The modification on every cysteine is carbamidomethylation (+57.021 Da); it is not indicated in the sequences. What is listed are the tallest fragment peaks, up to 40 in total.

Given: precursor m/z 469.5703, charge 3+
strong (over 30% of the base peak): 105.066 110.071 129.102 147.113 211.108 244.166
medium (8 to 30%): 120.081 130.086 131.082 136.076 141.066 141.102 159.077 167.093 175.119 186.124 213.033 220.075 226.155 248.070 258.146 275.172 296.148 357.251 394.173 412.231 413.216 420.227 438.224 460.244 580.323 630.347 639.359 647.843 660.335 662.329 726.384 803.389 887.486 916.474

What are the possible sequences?
- SCSGKGSLGSEIPK | confident, 99%

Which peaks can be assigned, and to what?
244.166: y2, 129.102: y1-H2O, 147.113: y1, 630.347: y6, 130.086: y1-NH3, 887.486: y9, 580.323: y12++, 248.070: b2, 226.155: y2-H2O, 220.075: a2, 357.251: y3, 258.146: internal-GSL, 660.335: y13++

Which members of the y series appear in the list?
y1, y2, y3, y6, y9, y12 and y13.

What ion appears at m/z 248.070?
The ion b2 gives the peak at m/z 248.070; it corresponds to the first 2 residues (SC), charge 1+.

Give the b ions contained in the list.
b2.

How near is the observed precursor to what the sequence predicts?
Calc. m/z 469.5697, error +1.4 ppm.